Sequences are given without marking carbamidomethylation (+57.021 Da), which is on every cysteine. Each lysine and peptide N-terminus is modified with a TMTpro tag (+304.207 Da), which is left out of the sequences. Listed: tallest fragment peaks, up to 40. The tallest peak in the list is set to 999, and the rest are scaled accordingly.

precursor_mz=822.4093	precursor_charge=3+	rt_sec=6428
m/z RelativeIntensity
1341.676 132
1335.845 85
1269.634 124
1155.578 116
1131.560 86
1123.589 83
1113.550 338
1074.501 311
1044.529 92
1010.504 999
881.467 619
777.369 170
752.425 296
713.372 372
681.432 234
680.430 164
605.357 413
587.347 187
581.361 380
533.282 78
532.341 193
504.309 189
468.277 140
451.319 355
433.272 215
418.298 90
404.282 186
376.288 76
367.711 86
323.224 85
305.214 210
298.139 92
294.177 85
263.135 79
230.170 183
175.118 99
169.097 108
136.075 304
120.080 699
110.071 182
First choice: QATFEYSFIPAEPM[+15.9949]GGRPF (prob. 0.85) or QATFEYSFIPAEP[+15.9949]MGGRPF (prob. 0.15)
Calculated monoisotopic mass: 2464.2058 Da | Cleavages seen: 11 of 18 | Measured neutral mass: 2464.206 Da | Termini: one end was not made by the enzyme
Fragment ions (first sequence): 1010.50 [y10-CH4SO], 120.08 [F immonium], 881.47 [b5], 605.36 [b3], 713.37 [y7-CH4SO], 1113.55 [b7-H2O], 1074.50 [y10], 136.08 [Y immonium], 752.43 [b4], 433.27 [b1], 305.21 [cleaved tag], 504.31 [b2], 587.35 [b3-H2O], 777.37 [y7], 169.10 [int. PA], 1044.53 [b6], 298.14 [int. PAE], 1131.56 [b7], 1123.59 [y11-CH4SO], 263.14 [y2], 533.28 [y5]

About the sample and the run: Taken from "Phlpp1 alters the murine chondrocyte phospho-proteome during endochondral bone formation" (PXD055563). The material is from Mus musculus. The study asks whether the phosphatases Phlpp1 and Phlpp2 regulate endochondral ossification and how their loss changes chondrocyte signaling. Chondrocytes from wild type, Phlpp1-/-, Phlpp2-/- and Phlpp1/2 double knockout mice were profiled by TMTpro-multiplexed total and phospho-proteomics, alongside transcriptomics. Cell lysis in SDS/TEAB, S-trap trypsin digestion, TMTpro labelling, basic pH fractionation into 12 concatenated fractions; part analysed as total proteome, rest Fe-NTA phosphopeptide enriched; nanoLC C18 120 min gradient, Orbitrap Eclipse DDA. Sample conditions: material: chondrocytes; extract: total protein (unenriched); fraction: 05. Proteolysis: trypsin.